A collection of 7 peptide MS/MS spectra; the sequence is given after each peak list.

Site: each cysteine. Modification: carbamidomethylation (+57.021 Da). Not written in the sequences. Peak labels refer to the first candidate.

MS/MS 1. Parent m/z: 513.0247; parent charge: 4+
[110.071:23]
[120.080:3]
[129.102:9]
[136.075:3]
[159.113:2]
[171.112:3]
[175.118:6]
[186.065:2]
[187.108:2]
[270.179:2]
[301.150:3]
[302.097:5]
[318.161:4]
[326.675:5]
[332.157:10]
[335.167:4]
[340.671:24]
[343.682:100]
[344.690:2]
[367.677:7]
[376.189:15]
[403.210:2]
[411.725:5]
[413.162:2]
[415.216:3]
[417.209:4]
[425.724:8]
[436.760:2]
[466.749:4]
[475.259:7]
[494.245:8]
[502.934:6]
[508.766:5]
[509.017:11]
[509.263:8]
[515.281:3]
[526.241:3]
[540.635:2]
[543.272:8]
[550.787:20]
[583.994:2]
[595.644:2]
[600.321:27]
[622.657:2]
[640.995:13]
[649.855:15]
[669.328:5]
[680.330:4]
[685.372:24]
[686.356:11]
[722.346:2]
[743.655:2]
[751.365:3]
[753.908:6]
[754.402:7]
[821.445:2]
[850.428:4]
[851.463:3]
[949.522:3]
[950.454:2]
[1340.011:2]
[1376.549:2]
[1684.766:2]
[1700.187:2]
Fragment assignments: y1 175.118 | y5 686.356 | y5^2 343.682 | y8^2 494.245 | y9^2 550.787 | y10^2 600.321 | y11^2 649.855 | y12^2 685.372 | y13^2 753.908 | y13^3 502.934 | y14^3 540.635 | y17^3 640.995 | b3 301.150 | b5 543.272 | b6 680.330 | b6^2 340.671 | b7 751.365 | b7^2 376.189 | b8^2 425.724 | b9^2 475.259 | y5-NH3 669.328 | y5-NH3^2 335.167 | b4-NH3 413.162 | b6-NH3^2 332.157 | b7-NH3^2 367.677 | b8-NH3^2 417.209 | b9-NH3^2 466.749 | a5 515.281 | prec-NH3^4 508.766 | SV-CO internal 159.113 | AV internal 171.112 | SV internal 187.108 | AVV internal 270.179 | GDE internal 302.097 | LSVD internal 415.216 | Imm-H 110.071 | prec-NH3^4 M+1 509.017 | prec-NH3^4 M+2 509.263
Likeliest peptide: KGDEIHAVVLSVDPERER
Confidence: almost certain, 99%
PTMs: none; Error: +2.3 ppm; Backbone bonds with an ion: 11 of 17; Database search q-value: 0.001

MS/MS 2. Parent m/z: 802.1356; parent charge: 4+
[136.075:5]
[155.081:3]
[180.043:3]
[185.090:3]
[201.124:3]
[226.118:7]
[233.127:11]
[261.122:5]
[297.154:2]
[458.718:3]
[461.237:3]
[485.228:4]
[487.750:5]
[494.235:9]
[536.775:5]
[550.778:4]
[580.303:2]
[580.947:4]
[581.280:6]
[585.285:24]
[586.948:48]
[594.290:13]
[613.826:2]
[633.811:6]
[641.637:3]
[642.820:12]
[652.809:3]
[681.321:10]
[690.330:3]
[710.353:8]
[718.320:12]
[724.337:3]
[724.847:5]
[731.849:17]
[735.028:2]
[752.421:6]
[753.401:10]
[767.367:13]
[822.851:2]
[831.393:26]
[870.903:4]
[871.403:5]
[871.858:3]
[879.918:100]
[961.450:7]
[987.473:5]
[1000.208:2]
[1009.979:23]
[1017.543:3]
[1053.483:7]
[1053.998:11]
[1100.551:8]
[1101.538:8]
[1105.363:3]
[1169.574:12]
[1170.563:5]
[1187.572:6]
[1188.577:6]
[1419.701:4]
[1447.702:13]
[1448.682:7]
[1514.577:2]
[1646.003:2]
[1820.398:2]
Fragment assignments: y9^2 487.750 | y13^2 652.809 | y14^2 681.321 | y15^2 731.849 | y16^2 767.367 | y18^2 831.393 | y19^2 879.918 | y19^3 586.948 | y20^2 961.450 | y21^2 1009.979 | y22^2 1053.483 | b6 718.320 | b8^2 458.718 | b9 987.473 | b9^2 494.235 | b10 1100.551 | b10^2 550.778 | b11 1187.572 | b11^2 594.290 | b12^2 642.820 | b13 1447.702 | y19-H2O^2 870.903 | y19-NH3^2 871.403 | y23-NH3^2 1101.538 | b9-H2O^2 485.228 | b11-H2O 1169.574 | b11-NH3 1170.563 | b11-H2O^2 585.285 | b12-H2O^2 633.811 | a2 201.124 | a6 690.330 | a13 1419.701 | PG internal 155.081 | SP internal 185.090 | PGA internal 226.118 | PY-CO internal 233.127 | PY internal 261.122 | PGAA internal 297.154 | ISPY internal 461.237 | Imm-Y 136.075 | b11 M+1 1188.577
Likeliest peptide: VETHNHPTAISPYPGAATGSGGEIRDEGATGR
Confidence: highly likely, 90%
PTMs: none; Error: -1.6 ppm; Backbone bonds with an ion: 13 of 31; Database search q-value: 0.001

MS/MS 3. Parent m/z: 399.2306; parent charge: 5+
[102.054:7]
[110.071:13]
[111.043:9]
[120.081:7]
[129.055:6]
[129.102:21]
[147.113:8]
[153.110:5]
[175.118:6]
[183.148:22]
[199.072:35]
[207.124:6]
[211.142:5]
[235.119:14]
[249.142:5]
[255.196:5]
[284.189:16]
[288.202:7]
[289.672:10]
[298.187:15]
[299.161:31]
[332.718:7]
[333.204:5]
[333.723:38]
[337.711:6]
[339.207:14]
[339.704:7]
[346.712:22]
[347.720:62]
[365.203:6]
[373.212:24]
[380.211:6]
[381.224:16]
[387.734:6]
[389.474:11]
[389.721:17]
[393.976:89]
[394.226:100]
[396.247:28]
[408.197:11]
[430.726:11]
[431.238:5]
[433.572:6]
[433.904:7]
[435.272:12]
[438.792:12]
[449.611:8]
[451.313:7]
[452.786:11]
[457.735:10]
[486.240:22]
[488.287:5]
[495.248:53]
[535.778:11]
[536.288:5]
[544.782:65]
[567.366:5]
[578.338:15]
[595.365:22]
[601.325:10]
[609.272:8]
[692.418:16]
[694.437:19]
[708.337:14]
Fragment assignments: y1 147.113 | y3 381.224 | y6^2 373.212 | y6^3 249.142 | y7^2 430.726 | y8^2 495.248 | y9^2 544.782 | y10^2 601.325 | y11^3 433.572 | b5 595.365 | b5^2 298.187 | b6 694.437 | b6^2 347.720 | b7^2 396.247 | b8^2 452.786 | y1-H2O 129.102 | y8-H2O^2 486.240 | y9-H2O^2 535.778 | b5-NH3 578.338 | b5-NH3^2 289.672 | b6-NH3^2 339.207 | b7-NH3^2 387.734 | PI-CO internal 183.148 | HP-CO internal 207.124 | PI internal 211.142 | HP internal 235.119 | ARH internal 365.203 | Imm-E 102.054 | Imm-H 110.071 | y11^3 M+1 433.904
Likeliest peptide: KRPNVVPIVEDARHPHK
Confidence: almost certain, 99%
PTMs: none; Error: -0.5 ppm; Backbone bonds with an ion: 9 of 16; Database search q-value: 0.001

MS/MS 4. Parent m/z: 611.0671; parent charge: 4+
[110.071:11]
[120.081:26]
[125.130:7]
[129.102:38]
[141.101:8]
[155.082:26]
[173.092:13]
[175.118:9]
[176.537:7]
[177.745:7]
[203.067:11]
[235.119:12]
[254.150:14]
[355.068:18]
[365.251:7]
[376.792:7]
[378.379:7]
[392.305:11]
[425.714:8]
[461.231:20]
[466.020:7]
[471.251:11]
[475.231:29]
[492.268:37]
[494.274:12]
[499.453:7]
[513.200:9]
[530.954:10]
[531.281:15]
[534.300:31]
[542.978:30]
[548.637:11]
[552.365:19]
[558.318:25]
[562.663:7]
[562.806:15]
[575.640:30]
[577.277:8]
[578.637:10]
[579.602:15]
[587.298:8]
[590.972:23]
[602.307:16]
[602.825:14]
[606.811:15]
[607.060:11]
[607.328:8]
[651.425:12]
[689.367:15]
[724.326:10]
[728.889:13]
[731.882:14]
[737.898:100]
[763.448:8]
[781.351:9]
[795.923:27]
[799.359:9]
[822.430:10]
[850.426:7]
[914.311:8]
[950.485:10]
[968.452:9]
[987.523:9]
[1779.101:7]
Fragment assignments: y1 175.118 | y4 534.300 | y6 763.448 | y8 987.523 | y8^2 494.274 | y9^2 562.806 | y12^2 689.367 | y13^2 737.898 | y13^3 492.268 | b7 799.359 | y10-NH3^2 602.825 | y13-H2O^2 728.889 | b5-H2O 577.277 | b7-H2O 781.351 | b9-H2O^2 475.231 | a2 173.092 | prec-NH3^4 606.811 | PGV internal 254.150 | Imm-H 110.071 | Imm-F 120.081 | prec-NH3^4 M+1 607.060
Likeliest peptide: EAEKHFGPAPGVPHSHTKPYVR
Confidence: highly likely, 90%
PTMs: none; Error: -0.3 ppm; Backbone bonds with an ion: 8 of 21; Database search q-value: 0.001

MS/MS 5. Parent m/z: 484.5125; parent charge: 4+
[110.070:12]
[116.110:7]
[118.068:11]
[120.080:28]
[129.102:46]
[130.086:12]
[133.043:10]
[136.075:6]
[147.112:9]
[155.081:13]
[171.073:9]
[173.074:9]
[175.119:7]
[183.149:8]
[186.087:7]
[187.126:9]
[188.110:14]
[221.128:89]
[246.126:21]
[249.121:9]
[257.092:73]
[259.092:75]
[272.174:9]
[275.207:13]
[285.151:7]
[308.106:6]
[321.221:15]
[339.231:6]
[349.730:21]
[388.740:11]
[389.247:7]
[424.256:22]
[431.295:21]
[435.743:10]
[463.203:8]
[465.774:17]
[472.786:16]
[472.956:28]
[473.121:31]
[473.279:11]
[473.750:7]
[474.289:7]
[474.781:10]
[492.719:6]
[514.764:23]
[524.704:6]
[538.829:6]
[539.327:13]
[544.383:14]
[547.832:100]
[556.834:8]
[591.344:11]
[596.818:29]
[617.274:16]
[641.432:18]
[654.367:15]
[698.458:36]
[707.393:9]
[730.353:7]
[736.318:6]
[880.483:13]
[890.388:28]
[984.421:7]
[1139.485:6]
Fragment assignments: y1 147.112 | y2 275.207 | y4 431.295 | y5 544.383 | y6 641.432 | y6^2 321.221 | y7 698.458 | y7^2 349.730 | y16^2 707.393 | b2 249.121 | b10 984.421 | b10^2 492.719 | y1-H2O 129.102 | y1-NH3 130.086 | a2 221.128 | PHGGGG internal 463.203 | Imm-H 110.070 | Imm-F 120.080 | Imm-C(cam) 133.043
Likeliest peptide: TFCIPHGGGGPGVGPIGVKK
Confidence: highly likely, 90%
PTMs: only the fixed ones; Error: +0.6 ppm; Backbone bonds with an ion: 9 of 19; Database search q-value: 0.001

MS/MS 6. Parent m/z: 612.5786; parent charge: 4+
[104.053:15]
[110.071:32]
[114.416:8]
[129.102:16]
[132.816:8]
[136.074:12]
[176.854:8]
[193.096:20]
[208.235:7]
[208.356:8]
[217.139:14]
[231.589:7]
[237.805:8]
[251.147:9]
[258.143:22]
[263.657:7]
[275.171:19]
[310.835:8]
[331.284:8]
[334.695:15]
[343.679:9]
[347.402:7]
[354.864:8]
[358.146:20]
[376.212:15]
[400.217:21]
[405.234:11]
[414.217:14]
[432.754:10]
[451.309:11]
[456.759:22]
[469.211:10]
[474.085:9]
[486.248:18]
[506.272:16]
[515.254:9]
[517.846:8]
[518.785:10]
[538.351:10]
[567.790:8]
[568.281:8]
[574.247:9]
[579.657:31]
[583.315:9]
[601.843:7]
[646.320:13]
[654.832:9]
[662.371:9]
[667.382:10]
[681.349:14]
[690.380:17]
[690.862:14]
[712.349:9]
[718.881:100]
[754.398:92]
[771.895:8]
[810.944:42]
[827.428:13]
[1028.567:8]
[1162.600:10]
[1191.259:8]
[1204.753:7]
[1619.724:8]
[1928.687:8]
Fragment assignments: y2 275.171 | y12^2 690.380 | y13^2 718.881 | y14^2 754.398 | y15^2 810.944 | b3 358.146 | b4 486.248 | b7 827.428 | b7^2 414.217 | b9^2 506.272 | y1-H2O 129.102 | y2-NH3 258.143 | b4-NH3 469.211 | a2 193.096 | Imm-M 104.053 | Imm-H 110.071 | Imm-Y 136.074
Likeliest peptide: GYHKPIMLAGGLGNIREEHVQK
Confidence: highly likely, 90%
PTMs: none; Error: -2.1 ppm; Backbone bonds with an ion: 7 of 21; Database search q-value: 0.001

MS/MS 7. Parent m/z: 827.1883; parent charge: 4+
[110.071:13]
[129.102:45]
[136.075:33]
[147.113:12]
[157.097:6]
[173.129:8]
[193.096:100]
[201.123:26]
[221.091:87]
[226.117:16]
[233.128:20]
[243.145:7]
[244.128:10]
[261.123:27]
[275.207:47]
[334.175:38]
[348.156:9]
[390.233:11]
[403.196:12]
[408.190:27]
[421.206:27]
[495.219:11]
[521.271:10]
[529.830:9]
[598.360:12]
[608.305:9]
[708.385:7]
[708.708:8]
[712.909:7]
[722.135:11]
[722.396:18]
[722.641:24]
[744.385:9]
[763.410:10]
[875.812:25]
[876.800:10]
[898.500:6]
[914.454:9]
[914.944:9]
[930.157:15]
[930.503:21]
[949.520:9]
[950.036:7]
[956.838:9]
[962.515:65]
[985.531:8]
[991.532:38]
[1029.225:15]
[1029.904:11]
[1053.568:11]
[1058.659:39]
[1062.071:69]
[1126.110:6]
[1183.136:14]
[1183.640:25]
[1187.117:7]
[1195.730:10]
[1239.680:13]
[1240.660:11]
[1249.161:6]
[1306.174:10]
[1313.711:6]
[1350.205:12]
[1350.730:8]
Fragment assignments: y1 147.113 | y2 275.207 | y3 390.233 | y9 1058.659 | y9^2 529.830 | y10 1195.730 | y10^2 598.360 | y16^2 898.500 | y19^2 1062.071 | y19^3 708.385 | y20^2 1126.110 | y21^2 1183.136 | y22^2 1239.680 | y23^3 875.812 | y24^3 930.157 | y25^3 962.515 | y26^3 991.532 | y27^3 1029.225 | b2 221.091 | b3 334.175 | b4 421.206 | y1-H2O 129.102 | y19-NH3^2 1053.568 | b4-H2O 403.196 | a2 193.096 | LS-CO internal 173.129 | LS internal 201.123 | PY-CO internal 233.128 | NK internal 243.145 | DK internal 244.128 | PY internal 261.123 | SPY internal 348.156 | PYF internal 408.190 | SPYF internal 495.219 | PYFI internal 521.271 | PYFINK internal 763.410 | Imm-H 110.071 | Imm-Y 136.075 | y21^2 M+1 1183.640
Likeliest peptide: GYLSPYFINKPETGSVELDHPFVLLVDKK
Confidence: almost certain, 99%
PTMs: none; Error: -4.3 ppm; Backbone bonds with an ion: 15 of 28; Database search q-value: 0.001

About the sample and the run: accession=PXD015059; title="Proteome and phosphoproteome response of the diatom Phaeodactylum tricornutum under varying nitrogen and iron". Trypsin digestion, iTRAQ 8-plex labelling, fractionation, IMAC phosphopeptide enrichment for phospho runs, LC-MS/MS on LTQ Orbitrap Velos or Velos Pro. Conditions of this sample: organism: Phaeodactylum tricornutum; material: cells. Digestion protease: trypsin. MS/MS acquired on LTQ Orbitrap Velos.